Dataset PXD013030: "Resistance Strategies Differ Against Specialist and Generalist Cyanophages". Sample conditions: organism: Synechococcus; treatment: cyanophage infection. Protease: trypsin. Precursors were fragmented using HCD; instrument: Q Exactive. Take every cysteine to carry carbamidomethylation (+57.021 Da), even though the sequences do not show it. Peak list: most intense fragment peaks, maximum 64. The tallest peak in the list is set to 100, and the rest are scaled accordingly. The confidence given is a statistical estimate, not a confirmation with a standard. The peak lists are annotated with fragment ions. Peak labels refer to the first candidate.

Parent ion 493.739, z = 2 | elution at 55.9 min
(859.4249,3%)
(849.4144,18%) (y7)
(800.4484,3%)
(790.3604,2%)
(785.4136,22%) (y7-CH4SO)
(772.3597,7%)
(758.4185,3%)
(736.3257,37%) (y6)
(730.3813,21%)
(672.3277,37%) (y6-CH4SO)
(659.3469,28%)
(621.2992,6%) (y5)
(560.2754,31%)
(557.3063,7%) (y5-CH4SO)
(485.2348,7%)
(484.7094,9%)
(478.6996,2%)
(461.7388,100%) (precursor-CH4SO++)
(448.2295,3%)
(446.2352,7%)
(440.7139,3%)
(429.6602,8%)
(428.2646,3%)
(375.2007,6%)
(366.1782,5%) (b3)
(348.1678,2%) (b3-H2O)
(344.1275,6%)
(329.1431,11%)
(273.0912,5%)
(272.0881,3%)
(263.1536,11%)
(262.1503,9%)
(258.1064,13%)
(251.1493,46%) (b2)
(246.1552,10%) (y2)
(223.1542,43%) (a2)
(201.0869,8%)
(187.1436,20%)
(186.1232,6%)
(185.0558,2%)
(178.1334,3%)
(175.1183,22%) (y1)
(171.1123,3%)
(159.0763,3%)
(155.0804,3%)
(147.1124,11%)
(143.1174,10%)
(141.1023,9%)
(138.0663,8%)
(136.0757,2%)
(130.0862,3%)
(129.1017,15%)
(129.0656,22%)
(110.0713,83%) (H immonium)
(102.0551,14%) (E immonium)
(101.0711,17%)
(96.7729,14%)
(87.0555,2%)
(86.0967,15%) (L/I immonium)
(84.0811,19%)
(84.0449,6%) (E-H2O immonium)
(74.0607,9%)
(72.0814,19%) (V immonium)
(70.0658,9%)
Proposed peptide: HLDEM(ox)VAR
Confidence in the match: near certain, 99%
Monoisotopic mass: 985.4651 Da | Intensity explained: 55% | Bond coverage: 5 of 7 | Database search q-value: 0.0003 | Precursor neutral mass: 985.463 Da | Residues the ladder does not order: E4-V6